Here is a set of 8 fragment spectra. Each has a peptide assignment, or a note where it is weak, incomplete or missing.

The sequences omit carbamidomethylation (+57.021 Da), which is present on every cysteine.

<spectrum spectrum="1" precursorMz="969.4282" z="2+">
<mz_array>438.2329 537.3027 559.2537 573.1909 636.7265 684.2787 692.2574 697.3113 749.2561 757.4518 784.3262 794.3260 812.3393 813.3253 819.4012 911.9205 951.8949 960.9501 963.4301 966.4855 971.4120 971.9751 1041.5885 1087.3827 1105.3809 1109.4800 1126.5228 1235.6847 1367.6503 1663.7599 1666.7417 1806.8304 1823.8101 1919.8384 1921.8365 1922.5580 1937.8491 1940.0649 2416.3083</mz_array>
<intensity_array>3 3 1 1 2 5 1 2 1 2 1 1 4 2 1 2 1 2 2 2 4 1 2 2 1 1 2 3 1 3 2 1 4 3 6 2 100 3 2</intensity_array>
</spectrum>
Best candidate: DGTHCLQCN[+0.9840]NSLVYGAK (likely, 80%) / DGTHCLQCNN[+0.9840]SLVYGAK (long shot, 10%)
The site of the modification is ambiguous.
Fragment assignments (first sequence): 438.2329 -> y4; 537.3027 -> y5; 684.2787 -> b6; 794.3260 -> b7-H2O; 812.3393 -> b7; 911.9205 -> y16²⁺; 966.4855 -> y9; 1087.3827 -> b9; 1109.4800 -> y10-NH3; 1126.5228 -> y10; 1367.6503 -> y12; 1937.8491 -> precursor

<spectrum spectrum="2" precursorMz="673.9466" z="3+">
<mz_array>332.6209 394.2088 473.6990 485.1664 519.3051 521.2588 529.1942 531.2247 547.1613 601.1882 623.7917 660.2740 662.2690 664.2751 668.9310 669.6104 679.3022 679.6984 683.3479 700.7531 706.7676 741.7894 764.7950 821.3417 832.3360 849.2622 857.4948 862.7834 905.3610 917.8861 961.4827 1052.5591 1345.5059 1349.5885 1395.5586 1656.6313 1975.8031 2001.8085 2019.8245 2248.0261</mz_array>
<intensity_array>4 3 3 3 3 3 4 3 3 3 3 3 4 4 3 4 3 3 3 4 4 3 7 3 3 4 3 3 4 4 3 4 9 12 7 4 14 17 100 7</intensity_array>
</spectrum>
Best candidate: YTVQDESHSEWVSCVR + a potassium ion in place of a proton (+37.956 Da) (site open) (toss-up, 40%)
Fragment assignments: 521.2588 -> y4; 623.7917 -> y10²⁺; 679.3022 -> y11-H2O²⁺; 700.7531 -> b11²⁺; 741.7894 -> b12-NH3²⁺; 764.7950 -> y12²⁺; 1656.6313 -> y13; 2019.8245 -> precursor

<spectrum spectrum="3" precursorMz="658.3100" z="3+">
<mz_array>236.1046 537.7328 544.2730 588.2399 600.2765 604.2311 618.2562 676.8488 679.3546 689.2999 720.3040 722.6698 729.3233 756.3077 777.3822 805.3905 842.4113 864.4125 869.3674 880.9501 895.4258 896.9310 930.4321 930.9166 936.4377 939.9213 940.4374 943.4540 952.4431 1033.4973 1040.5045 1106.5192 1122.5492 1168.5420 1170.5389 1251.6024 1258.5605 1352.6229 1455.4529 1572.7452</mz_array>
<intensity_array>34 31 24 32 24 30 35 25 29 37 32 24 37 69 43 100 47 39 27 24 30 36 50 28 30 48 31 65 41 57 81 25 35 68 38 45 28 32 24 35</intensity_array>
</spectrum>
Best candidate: unidentified

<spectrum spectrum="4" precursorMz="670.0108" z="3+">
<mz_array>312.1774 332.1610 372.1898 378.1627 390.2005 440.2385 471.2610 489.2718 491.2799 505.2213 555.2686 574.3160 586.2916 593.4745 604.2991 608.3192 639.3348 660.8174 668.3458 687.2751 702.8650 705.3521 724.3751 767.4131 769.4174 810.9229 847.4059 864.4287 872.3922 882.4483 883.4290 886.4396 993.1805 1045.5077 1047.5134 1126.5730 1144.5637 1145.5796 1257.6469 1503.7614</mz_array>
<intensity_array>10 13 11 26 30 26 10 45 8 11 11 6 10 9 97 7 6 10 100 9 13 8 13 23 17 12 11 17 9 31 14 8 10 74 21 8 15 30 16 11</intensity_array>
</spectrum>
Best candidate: [+26.0157]-VTYVDFLVYDVLDQHR (very likely, 90%)
Precursor error: +0.2 ppm
Fragment assignments: 312.1774 -> y2; 372.1898 -> b3-H2O; 378.1627 -> internal YVD; 390.2005 -> b3; 440.2385 -> y3; 471.2610 -> b4-H2O; 489.2718 -> b4; 555.2686 -> y4; 586.2916 -> b5-H2O; 604.2991 -> b5; 668.3458 -> y5; 702.8650 -> y11²⁺; 767.4131 -> y6; 864.4287 -> y7-H2O; 882.4483 -> y7; 1045.5077 -> y8; 1126.5730 -> b9; 1144.5637 -> y9; 1257.6469 -> y10

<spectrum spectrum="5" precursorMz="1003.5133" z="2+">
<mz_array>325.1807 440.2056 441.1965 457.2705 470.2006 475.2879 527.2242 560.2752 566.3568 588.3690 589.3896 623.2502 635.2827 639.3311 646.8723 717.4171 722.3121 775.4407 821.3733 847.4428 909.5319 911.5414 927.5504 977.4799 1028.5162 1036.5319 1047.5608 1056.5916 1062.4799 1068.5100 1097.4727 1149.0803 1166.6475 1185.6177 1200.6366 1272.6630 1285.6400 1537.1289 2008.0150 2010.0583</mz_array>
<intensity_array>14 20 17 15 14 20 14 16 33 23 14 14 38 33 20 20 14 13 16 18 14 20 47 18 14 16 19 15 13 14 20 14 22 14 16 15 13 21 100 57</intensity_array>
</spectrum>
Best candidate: VVD[-18.0106]GSFFSEEPLELLSQK (long shot, 20%) / VVDGS[-18.0106]FFSEEPLELLSQK (long shot, 15%)
The site of the modification is ambiguous.
Fragment assignments (first sequence): 440.2056 -> b5; 457.2705 -> y4-H2O; 475.2879 -> y4; 566.3568 -> internal PLELL; 588.3690 -> y5; 717.4171 -> y6; 821.3733 -> b8; 909.5319 -> y8-H2O; 927.5504 -> y8; 1056.5916 -> y9; 1185.6177 -> y10; 1272.6630 -> y11

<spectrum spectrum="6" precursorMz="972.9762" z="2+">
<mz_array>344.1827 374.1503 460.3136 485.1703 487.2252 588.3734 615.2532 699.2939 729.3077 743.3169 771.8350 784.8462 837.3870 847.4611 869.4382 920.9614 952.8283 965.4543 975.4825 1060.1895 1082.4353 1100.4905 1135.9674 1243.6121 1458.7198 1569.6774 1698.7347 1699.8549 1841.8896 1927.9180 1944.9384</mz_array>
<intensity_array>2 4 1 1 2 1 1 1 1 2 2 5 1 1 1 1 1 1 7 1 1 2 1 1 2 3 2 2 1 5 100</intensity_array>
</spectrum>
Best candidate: NMQIGASLFDEEGATIVK + a sodium ion in place of a proton (+21.982 Da) (site open) (toss-up, 40%)
Fragment assignments: 374.1503 -> b3; 460.3136 -> y4; 588.3734 -> y6; 965.4543 -> y9-H2O; 1243.6121 -> y11; 1458.7198 -> y14; 1699.8549 -> y16; 1944.9384 -> precursor

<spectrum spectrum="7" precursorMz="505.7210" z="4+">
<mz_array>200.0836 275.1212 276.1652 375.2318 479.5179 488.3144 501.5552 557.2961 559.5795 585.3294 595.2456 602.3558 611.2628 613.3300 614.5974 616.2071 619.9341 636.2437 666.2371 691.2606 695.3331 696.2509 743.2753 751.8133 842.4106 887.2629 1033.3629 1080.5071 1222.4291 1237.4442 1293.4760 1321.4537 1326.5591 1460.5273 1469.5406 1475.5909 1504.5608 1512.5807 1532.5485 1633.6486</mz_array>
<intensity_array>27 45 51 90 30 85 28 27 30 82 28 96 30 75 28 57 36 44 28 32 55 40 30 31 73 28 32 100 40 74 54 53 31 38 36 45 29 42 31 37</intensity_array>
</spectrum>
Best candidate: AADKDTCFSTEGPNLVTR with a potassium ion in place of a proton (+37.956 Da); the site is not settled (toss-up, 40%)
Fragment assignments: 276.1652 -> y2; 375.2318 -> y3; 488.3144 -> y4; 585.3294 -> y5-NH3; 602.3558 -> y5; 1293.4760 -> a12; 1321.4537 -> b12; 1504.5608 -> a14; 1532.5485 -> b14

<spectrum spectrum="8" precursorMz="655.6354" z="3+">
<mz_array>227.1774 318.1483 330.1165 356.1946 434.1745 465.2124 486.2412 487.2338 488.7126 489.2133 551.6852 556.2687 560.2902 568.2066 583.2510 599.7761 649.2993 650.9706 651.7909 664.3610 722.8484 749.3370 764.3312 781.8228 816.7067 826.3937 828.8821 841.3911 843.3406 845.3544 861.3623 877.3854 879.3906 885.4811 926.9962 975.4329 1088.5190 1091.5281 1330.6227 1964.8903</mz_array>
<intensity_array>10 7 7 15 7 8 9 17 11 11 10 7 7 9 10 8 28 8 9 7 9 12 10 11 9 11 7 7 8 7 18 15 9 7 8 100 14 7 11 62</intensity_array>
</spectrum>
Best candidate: FN[+0.9840]QMLNQIPNDYHSSR (toss-up, 40%) / FNQMLN[+0.9840]QIPNDYHSSR (long shot, 30%) / FNQ[+0.9840]MLNQIPNDYHSSR (long shot, 5%)
The site of the modification is ambiguous.
Fragment assignments (first sequence): 356.1946 -> internal LNQ; 486.2412 -> y4; 487.2338 -> internal QMLN; 599.7761 -> y10-H2O²⁺; 649.2993 -> y5; 749.3370 -> b6; 764.3312 -> y6; 861.3623 -> y7-NH3; 877.3854 -> b7; 975.4329 -> y8; 1088.5190 -> y9; 1330.6227 -> y11; 1964.8903 -> precursor

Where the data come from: Taxon: Mus musculus. Digestion of the proteins employed trypsin. Acquisition instrument: timsTOF Pro. Fragment m/z values are singly charged equivalents where a charge could be assigned, and as recorded otherwise.